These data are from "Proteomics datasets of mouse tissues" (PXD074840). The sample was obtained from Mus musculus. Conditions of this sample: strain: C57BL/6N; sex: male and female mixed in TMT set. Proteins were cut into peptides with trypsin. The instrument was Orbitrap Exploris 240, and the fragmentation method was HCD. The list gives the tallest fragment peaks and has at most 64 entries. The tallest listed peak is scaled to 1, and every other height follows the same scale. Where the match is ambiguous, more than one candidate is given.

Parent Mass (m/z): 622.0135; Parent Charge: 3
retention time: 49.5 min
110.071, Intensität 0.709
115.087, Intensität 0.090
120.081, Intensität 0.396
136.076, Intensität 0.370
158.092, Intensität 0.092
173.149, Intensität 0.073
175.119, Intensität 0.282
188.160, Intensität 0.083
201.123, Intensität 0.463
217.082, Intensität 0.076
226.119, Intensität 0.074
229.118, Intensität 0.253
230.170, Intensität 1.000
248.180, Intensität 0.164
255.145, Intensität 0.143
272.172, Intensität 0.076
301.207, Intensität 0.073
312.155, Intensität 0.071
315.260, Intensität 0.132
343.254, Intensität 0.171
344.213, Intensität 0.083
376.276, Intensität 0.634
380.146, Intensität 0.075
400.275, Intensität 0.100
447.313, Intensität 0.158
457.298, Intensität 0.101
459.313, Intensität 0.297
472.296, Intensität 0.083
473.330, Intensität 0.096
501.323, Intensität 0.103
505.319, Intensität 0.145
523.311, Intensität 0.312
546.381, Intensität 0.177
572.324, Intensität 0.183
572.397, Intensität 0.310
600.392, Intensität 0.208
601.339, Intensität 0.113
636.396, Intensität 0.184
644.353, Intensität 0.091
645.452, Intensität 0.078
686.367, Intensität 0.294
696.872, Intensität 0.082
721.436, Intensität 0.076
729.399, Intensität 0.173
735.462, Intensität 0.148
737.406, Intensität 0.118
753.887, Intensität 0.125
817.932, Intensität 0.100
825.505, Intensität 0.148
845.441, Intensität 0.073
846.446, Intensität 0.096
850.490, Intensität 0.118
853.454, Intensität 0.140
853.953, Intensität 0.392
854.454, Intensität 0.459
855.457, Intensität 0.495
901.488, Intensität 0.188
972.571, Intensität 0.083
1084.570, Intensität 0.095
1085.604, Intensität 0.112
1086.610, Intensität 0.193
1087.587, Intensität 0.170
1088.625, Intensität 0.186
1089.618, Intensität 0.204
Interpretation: [TMT6plex]-LEEQLRETMEK[TMT6plex] [0.90]
Modifications: a TMT 6/10/11-plex tag on the N-terminus and a TMT 6/10/11-plex tag on K11
Monoisotopic mass: 1863.0177 Da
Matched intensity: 21%
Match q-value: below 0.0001
Protein match: GrpE protein homolog 1, mitochondrial (Grpel1, Q99LP6)
Neutral mass: 1863.019 Da
Assignments: 230.17: cleaved tag | 376.28: y1 | 729.40: b4 | 343.25: b1 | 505.32: y2 | 315.26: a1 | 737.41: y4 | 601.34: b3 | 472.30: b2 | 696.87: y9^2